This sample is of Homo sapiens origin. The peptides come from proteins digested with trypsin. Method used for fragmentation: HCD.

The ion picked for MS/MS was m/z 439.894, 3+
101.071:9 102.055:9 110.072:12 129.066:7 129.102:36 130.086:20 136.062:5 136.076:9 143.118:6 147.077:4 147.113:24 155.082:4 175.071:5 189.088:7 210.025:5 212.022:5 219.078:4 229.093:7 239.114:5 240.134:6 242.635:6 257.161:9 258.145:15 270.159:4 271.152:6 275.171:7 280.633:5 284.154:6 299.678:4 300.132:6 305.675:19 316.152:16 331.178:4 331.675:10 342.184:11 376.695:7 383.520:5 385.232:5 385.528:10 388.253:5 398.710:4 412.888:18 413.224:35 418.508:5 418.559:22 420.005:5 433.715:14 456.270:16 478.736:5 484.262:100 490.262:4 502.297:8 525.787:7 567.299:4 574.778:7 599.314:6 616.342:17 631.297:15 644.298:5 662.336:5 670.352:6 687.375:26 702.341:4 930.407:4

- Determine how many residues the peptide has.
  12 amino acid residues.

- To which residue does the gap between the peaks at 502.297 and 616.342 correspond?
  The separation is 114.045, consistent with asparagine (N) at residue mass 114.043.

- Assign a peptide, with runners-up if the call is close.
  NRAAAM(+15.99)ANNLQK
Conf.: near certain, 99%

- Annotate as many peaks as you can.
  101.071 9 imm Q
102.055 9 ?
110.072 12 ?
129.066 7 ?
129.102 36 y1-H2O
130.086 20 y1-NH3
136.062 5 ?
136.076 9 ?
143.118 6 ?
147.077 4 ?
147.113 24 y1
155.082 4 ?
175.071 5 ?
189.088 7 ?
210.025 5 ?
212.022 5 ?
219.078 4 int. AM(+15.99)
229.093 7 int. NN
239.114 5 ?
240.134 6 ?
242.635 6 b5^2+
257.161 9 y2-H2O
258.145 15 y2-NH3
270.159 4 ?
271.152 6 b2
275.171 7 y2
280.633 5 ?
284.154 6 ?
299.678 4 ?
300.132 6 int. ANN
305.675 19 ?
316.152 16 b6^2+
331.178 4 ?
331.675 10 ?
342.184 11 b3
376.695 7 ?
383.520 5 ?
385.232 5 a4
385.528 10 ?
388.253 5 y3
398.710 4 ?
412.888 18 ?
413.224 35 b4
418.508 5 ?
418.559 22 precursor-CH4SO^3+
420.005 5 ?
433.715 14 ?
456.270 16 a5
478.736 5 ?
484.262 100 b5
490.262 4 ?
502.297 8 y4
525.787 7 ?
567.299 4 b6-CH4SO
574.778 7 ?
599.314 6 y5-NH3
616.342 17 y5
631.297 15 b6
644.298 5 ?
662.336 5 ?
670.352 6 y6-NH3
687.375 26 y6
702.341 4 b7
930.407 4 b9

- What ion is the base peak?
  You are looking at b5 at m/z 484.262, which corresponds to the first 5 residues (NRAAA), charge 1+.

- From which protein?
  RNA-binding protein 39 (RBM39, Q14498), residues 233 to 244.

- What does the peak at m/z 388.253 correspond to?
  The peak at m/z 388.253 belongs to y3, i.e. the last 3 residues (LQK), charge 1+.